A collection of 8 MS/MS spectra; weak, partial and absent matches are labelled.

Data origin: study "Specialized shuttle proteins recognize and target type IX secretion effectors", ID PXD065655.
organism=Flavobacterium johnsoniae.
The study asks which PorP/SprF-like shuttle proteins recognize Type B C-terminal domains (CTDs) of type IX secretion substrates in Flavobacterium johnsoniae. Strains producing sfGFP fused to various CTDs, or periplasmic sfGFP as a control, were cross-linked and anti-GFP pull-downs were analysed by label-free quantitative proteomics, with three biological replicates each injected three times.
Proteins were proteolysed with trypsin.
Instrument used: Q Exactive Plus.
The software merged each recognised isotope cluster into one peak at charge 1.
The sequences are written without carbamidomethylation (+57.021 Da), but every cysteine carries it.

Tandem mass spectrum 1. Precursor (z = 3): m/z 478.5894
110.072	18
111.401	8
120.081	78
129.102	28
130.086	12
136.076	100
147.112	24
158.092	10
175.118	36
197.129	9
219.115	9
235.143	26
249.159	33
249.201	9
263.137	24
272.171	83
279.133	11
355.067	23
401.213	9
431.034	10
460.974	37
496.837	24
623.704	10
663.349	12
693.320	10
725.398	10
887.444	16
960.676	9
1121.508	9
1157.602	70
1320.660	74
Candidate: IYLNERPFEPR, 98%
Assignments: {"120.08": "F immonium", "136.08": "Y immonium", "158.09": "y1-NH3", "175.12": "y1", "249.16": "a2", "272.17": "y2", "401.21": "y3", "1157.60": "y9", "1320.66": "y10"}

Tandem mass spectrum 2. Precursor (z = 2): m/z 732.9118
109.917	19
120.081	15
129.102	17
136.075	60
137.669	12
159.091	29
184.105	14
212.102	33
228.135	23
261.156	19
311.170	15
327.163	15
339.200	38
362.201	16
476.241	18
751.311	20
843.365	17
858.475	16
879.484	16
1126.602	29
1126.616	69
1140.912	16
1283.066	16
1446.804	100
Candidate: QPLPNVNIINTNK, 90%
Assignments: {"129.10": "y1-H2O", "261.16": "y2", "311.17": "int. PNV", "339.20": "b3", "362.20": "y3", "476.24": "y4", "858.48": "b8-H2O", "1126.62": "y10"}

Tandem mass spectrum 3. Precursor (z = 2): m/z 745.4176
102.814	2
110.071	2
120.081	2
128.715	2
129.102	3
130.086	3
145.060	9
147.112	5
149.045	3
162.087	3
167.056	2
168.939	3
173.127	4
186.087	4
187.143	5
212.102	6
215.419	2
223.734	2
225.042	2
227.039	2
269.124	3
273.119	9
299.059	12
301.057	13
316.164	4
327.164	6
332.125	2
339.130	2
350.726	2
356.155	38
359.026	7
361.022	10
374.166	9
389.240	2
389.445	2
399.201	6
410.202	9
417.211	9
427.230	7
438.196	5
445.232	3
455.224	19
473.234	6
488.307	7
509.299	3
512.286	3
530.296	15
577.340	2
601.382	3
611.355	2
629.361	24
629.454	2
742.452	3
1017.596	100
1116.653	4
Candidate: SGQTVPFATIVIEK, 99%
Assignments: {"120.08": "F immonium", "129.10": "y1-H2O", "130.09": "y1-NH3", "145.06": "b2", "147.11": "y1", "186.09": "int. GQ", "273.12": "b3", "316.16": "int. PFA", "356.16": "b4-H2O", "374.17": "b4", "389.24": "y3", "417.21": "int. PFAT", "455.22": "b5-H2O", "473.23": "b5", "488.31": "y4", "509.30": "y9^2", "530.30": "int. PFATI", "629.36": "int. PFATIV", "1017.60": "y9", "1116.65": "y10"}

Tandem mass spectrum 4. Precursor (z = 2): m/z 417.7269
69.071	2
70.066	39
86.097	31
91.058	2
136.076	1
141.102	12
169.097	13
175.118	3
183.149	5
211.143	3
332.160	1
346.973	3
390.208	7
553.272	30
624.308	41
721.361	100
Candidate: IPAYSQR, 99%
Assignments: {"70.07": "P immonium", "86.10": "L/I immonium", "136.08": "Y immonium", "141.10": "int. PA-CO", "169.10": "int. PA", "175.12": "y1", "183.15": "a2", "211.14": "b2", "332.16": "int. PAY", "390.21": "y3", "553.27": "y4", "624.31": "y5", "721.36": "y6"}

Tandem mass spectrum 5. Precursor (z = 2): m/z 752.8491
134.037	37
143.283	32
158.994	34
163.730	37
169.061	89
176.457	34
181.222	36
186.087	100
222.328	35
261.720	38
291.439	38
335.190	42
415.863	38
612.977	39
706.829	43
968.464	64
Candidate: GQSTYENNLYSTK, 90%
Assignments: {"169.06": "b2-NH3", "186.09": "b2", "335.19": "y3", "968.46": "y8"}

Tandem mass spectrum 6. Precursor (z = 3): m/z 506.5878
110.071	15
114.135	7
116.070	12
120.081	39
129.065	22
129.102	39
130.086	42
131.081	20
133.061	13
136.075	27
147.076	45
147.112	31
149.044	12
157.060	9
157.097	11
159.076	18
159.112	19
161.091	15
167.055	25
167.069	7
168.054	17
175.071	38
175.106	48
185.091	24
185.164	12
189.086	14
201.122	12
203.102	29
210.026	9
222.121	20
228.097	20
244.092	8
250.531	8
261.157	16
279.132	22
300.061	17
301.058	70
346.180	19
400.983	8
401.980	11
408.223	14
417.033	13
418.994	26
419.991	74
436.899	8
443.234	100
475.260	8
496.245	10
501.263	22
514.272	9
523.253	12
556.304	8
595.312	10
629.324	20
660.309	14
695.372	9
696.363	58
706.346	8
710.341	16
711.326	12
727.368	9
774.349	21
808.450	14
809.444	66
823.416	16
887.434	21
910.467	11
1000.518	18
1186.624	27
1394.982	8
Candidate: LFIHTDYNAPNGR, 90%
Assignments: {"110.07": "H immonium", "120.08": "F immonium", "136.08": "Y immonium", "222.12": "y4^2", "261.16": "b2", "346.18": "y3", "443.23": "y4", "514.27": "y5", "727.37": "b6", "774.35": "y7-NH3"}

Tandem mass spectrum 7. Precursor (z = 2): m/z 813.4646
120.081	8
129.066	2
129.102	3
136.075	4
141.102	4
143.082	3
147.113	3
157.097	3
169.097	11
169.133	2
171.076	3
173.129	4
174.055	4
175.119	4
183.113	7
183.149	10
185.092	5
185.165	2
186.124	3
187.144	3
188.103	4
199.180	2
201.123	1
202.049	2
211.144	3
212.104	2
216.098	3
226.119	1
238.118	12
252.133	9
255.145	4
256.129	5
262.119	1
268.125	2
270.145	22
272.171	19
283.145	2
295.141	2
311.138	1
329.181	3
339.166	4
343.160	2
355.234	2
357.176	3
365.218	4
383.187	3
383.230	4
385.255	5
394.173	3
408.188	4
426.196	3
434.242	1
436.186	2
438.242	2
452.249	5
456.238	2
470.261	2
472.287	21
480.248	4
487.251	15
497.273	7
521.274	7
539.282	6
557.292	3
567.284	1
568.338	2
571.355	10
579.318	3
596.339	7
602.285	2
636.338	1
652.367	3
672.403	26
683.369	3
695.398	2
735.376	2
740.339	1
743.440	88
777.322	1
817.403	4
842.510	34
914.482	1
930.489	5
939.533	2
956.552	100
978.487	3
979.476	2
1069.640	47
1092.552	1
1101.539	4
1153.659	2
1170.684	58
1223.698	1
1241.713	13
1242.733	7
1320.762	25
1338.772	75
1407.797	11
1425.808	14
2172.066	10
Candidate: KKQSPALINAIDAEK, 45%
Assignments: {"129.10": "y1-H2O", "147.11": "y1", "329.18": "y3-H2O", "385.26": "b3", "472.29": "b4", "557.29": "y5-H2O"}

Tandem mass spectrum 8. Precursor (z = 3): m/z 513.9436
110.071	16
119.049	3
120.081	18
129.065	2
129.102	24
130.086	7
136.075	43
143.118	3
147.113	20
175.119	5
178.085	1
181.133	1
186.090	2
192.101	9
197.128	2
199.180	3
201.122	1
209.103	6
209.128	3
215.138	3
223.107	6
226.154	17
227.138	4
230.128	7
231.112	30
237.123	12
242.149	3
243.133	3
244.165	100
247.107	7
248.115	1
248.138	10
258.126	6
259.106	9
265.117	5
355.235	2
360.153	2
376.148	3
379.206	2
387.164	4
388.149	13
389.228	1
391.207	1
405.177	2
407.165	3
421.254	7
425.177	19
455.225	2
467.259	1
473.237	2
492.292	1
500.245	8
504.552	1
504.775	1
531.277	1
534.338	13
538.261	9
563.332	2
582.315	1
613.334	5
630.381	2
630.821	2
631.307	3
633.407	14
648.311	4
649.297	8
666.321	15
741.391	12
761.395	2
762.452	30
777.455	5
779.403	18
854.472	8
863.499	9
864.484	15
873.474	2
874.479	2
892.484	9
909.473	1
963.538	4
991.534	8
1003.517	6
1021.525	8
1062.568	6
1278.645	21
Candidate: QFELIQLHATDPK, 99%
Assignments: {"110.07": "H immonium", "120.08": "F immonium", "129.10": "y1-H2O", "130.09": "y1-NH3", "147.11": "y1", "226.15": "y2-H2O", "227.14": "y2-NH3", "244.17": "y2", "248.14": "a2", "258.13": "b2-H2O", "259.11": "b2-NH3", "355.24": "int. LIQ", "379.21": "int. QLH", "387.16": "b3-H2O", "388.15": "b3-NH3", "405.18": "b3", "425.18": "int. HATD", "492.29": "int. IQLH", "500.25": "b4-H2O", "531.28": "y5", "582.32": "b10-H2O^2", "613.33": "b5-H2O", "741.39": "b6-H2O", "854.47": "b7-H2O", "909.47": "y8", "991.53": "b8-H2O", "1062.57": "b9-H2O", "1278.65": "b11-H2O"}